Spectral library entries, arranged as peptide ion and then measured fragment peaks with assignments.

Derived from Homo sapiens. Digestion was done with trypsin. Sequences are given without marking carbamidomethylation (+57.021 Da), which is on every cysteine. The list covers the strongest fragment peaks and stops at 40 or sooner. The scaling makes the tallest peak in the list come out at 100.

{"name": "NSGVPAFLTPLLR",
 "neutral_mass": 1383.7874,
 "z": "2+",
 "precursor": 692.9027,
 "mzs": [202.079,259.099,330.174,336.199,358.170,404.223,433.256,436.237,444.242,462.729,473.225,478.273,498.340,514.316,514.830,519.236,519.290,530.315,541.771,555.303,571.209,582.234,599.387,629.311,658.339,659.325,684.345,712.475,741.426,825.440,826.468,859.542,878.391,907.564,953.517,978.491,1027.628,1166.564,1184.736,1317.599],
 "intensities": [5,5,6,3,22,3,4,4,3,3,4,4,4,15,4,3,4,3,7,3,3,4,6,5,4,5,5,9,4,5,4,10,3,5,3,4,100,4,3,3],
 "ann": ["b2","b3","a4","","b4","","","","","","","","y4","y9 2+","","","","","","","","","y5","","","","","y6","","","","y7","","","","","y9","","",""]}
P(correct): 0.99